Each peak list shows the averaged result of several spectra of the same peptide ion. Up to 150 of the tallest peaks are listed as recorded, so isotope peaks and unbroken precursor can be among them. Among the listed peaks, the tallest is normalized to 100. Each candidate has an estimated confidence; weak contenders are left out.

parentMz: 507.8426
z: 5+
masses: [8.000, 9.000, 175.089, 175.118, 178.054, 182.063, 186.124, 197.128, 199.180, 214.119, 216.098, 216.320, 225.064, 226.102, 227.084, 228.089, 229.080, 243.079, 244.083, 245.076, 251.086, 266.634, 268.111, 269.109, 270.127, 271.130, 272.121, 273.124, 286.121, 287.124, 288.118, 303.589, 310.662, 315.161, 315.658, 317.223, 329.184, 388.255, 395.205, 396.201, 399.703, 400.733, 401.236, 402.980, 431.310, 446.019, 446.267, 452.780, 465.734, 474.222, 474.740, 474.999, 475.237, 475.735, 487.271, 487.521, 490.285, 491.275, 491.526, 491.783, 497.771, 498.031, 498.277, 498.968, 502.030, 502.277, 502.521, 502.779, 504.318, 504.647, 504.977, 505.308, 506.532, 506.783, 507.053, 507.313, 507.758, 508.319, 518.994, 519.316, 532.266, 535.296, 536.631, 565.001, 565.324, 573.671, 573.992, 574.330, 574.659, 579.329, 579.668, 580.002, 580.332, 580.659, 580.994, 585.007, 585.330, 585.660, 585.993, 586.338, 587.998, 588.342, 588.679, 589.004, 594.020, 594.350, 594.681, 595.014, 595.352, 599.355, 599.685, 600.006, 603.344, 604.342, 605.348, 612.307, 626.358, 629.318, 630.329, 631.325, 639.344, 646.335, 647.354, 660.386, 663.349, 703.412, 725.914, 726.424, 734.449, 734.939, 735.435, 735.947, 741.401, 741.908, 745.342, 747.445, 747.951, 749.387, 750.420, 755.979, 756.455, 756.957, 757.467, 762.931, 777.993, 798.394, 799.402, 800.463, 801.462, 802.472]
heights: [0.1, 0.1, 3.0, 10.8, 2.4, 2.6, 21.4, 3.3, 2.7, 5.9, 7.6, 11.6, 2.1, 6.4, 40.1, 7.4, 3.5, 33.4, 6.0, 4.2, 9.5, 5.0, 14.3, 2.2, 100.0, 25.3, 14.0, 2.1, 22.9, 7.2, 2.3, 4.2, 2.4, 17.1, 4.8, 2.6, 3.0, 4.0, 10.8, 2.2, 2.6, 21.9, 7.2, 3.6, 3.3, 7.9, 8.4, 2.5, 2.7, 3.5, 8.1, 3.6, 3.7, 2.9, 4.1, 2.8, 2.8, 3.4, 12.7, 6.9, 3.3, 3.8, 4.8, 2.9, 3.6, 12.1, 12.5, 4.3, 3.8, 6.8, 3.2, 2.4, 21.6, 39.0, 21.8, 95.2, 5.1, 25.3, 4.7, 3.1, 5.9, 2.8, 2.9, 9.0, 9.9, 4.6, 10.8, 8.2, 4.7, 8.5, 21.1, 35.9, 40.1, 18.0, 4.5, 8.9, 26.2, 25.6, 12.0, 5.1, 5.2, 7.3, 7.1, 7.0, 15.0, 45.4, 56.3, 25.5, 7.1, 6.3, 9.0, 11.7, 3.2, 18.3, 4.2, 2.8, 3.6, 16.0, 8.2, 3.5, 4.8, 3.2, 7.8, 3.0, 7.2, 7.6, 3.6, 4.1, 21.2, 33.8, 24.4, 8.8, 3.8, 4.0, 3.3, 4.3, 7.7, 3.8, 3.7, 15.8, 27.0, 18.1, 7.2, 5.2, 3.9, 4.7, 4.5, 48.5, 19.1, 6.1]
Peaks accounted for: 175.118 is y1+; 395.205 is y3+; 532.266 is y4+; 266.634 is y4++; 629.318 is y5+; 315.161 is y5++; 216.098 is b2+; 329.184 is b3+; 630.329 is b6+; 315.658 is y5++ isotope; 396.201 is y3+ isotope; 631.325 is b6+ isotope
Peptide call: SQLITSYSHSK(+4)DYNYDPHYGR
Estimated confidence: highly likely, 90%
Mods: a SILAC label on K11
Formula: C112H155[2H]4N31O37
From protein: Vitamin B12 transporter BtuB (btuB, P06129)
Protein positions: 283-303
Stretches of unproven order: S1-Q2, I4-S6, Y7-D16, Y19-G20

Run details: The sample was prepared from Escherichia coli. The peptide ions were fragmented by HCD.